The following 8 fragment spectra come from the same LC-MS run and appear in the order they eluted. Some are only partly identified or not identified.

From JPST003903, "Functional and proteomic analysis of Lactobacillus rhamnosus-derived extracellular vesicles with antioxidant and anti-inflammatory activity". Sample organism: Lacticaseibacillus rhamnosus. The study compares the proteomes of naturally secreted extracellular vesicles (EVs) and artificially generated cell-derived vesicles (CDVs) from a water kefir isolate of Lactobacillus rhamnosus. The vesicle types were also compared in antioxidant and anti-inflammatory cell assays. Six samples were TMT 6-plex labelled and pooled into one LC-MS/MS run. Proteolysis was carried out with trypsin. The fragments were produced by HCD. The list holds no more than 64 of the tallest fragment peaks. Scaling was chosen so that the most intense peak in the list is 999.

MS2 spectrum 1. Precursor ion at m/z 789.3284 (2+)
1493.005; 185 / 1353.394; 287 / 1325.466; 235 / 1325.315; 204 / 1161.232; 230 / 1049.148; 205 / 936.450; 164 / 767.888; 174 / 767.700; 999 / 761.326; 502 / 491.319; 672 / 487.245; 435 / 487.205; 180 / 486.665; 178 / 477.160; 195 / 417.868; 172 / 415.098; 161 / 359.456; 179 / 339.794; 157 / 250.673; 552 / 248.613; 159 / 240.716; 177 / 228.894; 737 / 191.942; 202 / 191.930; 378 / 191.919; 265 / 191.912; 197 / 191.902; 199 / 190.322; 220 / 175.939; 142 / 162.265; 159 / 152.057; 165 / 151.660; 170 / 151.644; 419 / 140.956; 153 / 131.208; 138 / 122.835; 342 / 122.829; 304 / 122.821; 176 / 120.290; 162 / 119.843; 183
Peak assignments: none made
Match: no confident match

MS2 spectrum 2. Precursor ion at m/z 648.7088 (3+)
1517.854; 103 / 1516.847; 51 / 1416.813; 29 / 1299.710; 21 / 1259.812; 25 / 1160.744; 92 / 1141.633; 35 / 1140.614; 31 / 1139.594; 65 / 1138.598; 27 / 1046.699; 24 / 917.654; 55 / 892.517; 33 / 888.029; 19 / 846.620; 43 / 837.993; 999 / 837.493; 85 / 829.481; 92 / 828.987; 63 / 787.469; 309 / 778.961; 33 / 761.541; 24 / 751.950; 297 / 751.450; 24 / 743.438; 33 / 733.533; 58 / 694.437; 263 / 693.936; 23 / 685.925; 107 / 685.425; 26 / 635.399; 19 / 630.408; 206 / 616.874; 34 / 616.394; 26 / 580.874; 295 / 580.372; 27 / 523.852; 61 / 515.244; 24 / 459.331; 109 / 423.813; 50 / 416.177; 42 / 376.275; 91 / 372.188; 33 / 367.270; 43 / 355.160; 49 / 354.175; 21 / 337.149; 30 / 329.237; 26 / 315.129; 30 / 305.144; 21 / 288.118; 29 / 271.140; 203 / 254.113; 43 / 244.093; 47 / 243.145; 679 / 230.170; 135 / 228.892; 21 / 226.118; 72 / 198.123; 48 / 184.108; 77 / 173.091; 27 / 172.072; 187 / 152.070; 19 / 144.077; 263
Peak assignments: none made
Match: unidentified

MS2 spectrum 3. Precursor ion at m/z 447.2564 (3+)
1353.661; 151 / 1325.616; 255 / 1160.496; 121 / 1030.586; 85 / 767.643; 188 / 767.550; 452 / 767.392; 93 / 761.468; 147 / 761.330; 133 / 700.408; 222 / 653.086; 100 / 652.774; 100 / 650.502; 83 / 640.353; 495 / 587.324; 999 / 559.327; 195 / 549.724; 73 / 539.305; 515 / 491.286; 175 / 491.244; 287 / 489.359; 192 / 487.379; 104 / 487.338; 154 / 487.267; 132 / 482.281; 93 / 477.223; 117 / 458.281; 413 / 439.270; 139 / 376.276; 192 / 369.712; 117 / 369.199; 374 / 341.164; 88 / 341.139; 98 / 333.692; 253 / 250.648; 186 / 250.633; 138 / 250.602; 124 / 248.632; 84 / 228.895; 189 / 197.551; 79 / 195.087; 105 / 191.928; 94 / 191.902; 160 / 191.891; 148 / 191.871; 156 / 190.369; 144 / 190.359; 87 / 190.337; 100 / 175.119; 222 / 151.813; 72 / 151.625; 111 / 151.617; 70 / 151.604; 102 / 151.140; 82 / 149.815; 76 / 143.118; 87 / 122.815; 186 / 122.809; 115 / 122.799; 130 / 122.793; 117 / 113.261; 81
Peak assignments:
175.119 → y1 +R
369.199 → y3 +GH
482.281 → y4 +I
539.305 → y5 +G
640.353 → y6 +T
458.281 → b2 +[+229.1629]-LD
587.324 → b3 +E
700.408 → b4 +I
559.327 → a3
Match: [+229.1629]-LDEITGIGHR
Assignment confidence: very strong
Other candidates: none close

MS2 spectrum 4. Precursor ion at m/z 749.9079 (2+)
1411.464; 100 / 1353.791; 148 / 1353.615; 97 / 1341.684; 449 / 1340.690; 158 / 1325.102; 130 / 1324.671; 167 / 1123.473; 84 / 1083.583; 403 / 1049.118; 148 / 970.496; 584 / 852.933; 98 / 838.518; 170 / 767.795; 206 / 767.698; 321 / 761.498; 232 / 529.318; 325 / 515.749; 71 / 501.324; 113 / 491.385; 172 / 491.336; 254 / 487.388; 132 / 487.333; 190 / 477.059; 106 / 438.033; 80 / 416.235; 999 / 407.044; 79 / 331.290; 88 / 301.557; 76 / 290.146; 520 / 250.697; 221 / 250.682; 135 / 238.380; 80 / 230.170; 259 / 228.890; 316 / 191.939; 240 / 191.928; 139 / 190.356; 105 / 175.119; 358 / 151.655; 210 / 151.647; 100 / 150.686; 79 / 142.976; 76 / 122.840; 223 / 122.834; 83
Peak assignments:
175.119 → y1 +R
290.146 → y2 +D
970.496 → y9
1083.583 → y10 +I
416.235 → b2 +[+229.1629]-AD
529.318 → b3 +I
838.518 → b6 +PLV
501.324 → a3
230.170 → tag ion
Match: [+229.1629]-ADIPLVGQADDR
Assignment confidence: moderate
Other candidates: none close

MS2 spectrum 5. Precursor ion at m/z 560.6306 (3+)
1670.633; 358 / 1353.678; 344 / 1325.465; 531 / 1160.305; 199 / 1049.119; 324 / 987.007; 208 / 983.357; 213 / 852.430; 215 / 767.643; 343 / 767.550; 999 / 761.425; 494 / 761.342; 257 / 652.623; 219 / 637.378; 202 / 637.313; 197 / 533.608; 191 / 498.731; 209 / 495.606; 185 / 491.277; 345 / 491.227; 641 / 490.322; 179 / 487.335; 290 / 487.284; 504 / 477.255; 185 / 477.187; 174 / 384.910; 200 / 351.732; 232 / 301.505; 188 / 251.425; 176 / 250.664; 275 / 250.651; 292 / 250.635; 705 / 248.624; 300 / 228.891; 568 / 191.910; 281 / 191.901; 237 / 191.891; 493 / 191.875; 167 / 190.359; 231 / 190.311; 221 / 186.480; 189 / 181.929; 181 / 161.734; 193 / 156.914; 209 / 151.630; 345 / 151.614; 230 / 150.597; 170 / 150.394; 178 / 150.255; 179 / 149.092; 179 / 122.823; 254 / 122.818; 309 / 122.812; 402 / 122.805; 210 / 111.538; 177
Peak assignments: none made
Match: not identified

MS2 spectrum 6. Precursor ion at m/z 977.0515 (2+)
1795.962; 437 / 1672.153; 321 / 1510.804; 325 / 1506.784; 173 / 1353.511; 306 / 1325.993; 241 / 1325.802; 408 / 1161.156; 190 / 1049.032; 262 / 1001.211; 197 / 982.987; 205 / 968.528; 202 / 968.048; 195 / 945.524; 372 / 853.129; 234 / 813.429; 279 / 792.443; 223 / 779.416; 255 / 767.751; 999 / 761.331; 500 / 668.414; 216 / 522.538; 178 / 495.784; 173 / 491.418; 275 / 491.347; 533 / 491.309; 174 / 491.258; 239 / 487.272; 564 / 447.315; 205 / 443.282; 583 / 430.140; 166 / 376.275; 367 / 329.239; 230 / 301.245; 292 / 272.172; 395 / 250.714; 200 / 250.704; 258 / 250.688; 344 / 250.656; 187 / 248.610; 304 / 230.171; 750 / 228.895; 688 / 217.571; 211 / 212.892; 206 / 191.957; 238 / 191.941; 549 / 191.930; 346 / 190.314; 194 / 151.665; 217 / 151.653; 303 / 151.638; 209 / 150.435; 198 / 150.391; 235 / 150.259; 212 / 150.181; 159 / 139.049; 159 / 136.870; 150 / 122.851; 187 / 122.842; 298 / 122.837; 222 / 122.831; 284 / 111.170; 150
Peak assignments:
376.275 → y1 +K[+229.1629]
447.315 → y2 +A
1510.804 → y12
329.239 → b1 +[+229.1629]-V
443.282 → b2 +N
813.429 → b6
1506.784 → b12
301.245 → a1
968.048 → prec-H2O++
968.528 → prec-NH3++
230.171 → tag ion
Match: [+229.1629]-VNPGTDFFASQIAK[+229.1629]
Assignment confidence: weak
Other candidates: none close

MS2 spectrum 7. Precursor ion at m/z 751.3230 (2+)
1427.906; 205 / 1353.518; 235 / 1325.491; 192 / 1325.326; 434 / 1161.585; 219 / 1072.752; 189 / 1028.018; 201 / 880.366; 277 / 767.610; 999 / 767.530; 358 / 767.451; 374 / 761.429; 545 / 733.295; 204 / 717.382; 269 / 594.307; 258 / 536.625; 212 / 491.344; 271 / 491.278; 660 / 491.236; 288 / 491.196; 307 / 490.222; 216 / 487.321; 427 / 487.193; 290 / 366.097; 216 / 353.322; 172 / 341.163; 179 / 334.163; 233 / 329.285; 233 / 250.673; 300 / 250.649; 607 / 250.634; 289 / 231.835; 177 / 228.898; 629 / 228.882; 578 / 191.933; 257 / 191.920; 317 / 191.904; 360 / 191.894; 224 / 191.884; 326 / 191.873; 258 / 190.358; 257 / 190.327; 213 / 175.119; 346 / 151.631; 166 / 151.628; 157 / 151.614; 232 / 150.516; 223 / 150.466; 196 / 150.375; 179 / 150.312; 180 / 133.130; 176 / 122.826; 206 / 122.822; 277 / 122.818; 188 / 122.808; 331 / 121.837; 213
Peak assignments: none made
Match: no confident match

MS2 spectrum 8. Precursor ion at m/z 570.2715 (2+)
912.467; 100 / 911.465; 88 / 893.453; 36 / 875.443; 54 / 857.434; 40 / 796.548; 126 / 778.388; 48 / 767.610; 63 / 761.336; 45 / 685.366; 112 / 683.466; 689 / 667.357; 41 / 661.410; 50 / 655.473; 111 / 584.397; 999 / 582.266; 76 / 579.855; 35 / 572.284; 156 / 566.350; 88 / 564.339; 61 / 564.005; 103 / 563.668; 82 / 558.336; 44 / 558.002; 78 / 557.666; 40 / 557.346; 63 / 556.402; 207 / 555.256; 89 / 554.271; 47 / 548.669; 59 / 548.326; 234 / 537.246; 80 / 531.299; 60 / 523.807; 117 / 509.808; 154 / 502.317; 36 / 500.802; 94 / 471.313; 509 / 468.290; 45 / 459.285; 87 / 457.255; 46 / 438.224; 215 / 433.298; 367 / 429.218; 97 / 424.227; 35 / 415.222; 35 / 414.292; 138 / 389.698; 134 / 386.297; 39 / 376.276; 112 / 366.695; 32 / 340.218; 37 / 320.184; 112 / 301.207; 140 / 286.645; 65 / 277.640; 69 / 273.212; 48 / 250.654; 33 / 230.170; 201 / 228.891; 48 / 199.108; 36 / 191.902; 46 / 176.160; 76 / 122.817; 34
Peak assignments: none made
Match: unknown